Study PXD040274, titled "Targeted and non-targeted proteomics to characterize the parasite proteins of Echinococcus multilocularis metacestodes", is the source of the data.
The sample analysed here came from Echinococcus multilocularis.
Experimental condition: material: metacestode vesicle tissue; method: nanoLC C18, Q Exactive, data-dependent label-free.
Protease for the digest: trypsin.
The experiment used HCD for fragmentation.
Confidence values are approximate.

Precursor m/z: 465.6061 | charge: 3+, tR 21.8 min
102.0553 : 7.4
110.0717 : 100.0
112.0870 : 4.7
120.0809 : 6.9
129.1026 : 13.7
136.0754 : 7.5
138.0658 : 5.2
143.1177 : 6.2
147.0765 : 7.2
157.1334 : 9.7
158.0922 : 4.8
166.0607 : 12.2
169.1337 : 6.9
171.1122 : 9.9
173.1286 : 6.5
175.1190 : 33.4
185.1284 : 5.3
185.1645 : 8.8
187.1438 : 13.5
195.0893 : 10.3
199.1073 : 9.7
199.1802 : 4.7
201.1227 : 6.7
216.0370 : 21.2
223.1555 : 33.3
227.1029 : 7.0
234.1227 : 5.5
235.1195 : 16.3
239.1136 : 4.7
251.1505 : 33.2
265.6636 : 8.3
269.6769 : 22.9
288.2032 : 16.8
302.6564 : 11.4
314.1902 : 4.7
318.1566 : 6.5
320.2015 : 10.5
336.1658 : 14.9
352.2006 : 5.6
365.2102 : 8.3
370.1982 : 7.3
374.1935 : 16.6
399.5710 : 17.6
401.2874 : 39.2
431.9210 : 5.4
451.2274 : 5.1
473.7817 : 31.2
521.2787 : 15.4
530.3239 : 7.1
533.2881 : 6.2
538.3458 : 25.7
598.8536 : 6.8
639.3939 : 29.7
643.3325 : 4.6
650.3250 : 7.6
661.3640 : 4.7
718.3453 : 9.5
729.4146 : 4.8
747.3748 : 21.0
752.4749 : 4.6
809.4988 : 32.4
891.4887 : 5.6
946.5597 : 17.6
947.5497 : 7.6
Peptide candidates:
1. TPHIHGITHLIR [secure]
Monoisotopic mass: 1393.7943 Da
Share of listed intensity explained: 65%
Measured neutral mass: 1393.796 Da
Matched peaks: 175.1190 is y1 +R, 288.2032 is y2 +I, 401.2874 is y3 +L, 538.3458 is y4 +H, 269.6769 is y4 2+, 639.3939 is y5 +T, 320.2015 is y5 2+, 752.4749 is y6 +I, 809.4988 is y7 +G, 946.5597 is y8 +H, 473.7817 is y8 2+, 530.3239 is y9 2+ +I, 598.8536 is y10 2+ +H, 399.5710 is y10 3+, 431.9210 is y11 3+ +P, 199.1073 is b2 +TP, 336.1658 is b3 +H, 643.3325 is b6 +IHG, 158.0922 is y1-NH3, 318.1566 is b3-H2O, 171.1122 is a2, 195.0893 is internal HG, 223.1555 is internal HI-CO, 235.1195 is internal PH, 239.1136 is internal TH, 251.1505 is internal HI, 352.2006 is internal ITH, 110.0717 is imm. H, 112.0870 is imm. R-NH3